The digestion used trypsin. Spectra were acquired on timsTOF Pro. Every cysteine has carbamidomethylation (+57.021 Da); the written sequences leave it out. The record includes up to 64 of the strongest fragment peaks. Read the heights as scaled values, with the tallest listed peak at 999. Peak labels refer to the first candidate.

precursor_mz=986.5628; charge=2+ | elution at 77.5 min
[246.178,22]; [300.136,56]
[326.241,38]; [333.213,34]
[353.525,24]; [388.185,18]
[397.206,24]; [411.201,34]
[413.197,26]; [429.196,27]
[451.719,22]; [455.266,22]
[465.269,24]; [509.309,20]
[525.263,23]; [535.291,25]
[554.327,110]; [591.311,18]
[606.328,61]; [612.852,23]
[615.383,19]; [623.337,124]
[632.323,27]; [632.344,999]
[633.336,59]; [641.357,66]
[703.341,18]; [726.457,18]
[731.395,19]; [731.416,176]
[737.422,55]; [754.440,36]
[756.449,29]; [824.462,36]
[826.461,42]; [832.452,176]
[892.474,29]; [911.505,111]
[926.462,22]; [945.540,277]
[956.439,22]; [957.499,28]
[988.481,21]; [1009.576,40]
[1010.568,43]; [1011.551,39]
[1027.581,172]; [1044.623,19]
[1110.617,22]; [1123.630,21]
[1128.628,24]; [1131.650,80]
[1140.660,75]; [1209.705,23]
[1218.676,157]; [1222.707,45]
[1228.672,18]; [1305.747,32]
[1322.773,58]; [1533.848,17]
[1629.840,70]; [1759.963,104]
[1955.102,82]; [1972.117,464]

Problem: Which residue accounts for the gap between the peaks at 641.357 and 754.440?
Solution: The gap is 113.083, which matches leucine or isoleucine (L/I), residue mass 113.084.

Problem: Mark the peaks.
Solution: 246.178 [y2 +VK], 333.213 [y3 +S], 535.291 [y5 +MA], 632.344 [y6 +P], 731.416 [y7 +V], 832.452 [y8 +T], 945.540 [y9 +I], 1044.623 [y10 +V], 1131.650 [y11 +S], 1218.676 [y12 +S], 1759.963 [y17], 326.241 [b3 +VIL], 554.327 [b5 +NN], 641.357 [b6 +S], 754.440 [b7 +L], 1027.581 [b10 +SSV], 1140.660 [b11 +I], 1629.840 [y16-17], 737.422 [b7-17], 824.462 [b8-17], 1009.576 [b10-18], 1010.568 [b10-17], 1123.630 [b11-17], 1322.773 [b13-18], 1972.117 [prec], 300.136 [internal PMA]

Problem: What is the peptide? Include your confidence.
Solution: VILNNSLSSVITVPMASVK (99%)

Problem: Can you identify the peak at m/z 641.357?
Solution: What appears at m/z 641.357 is b6, namely the first 6 residues (VILNNS), charge 1+.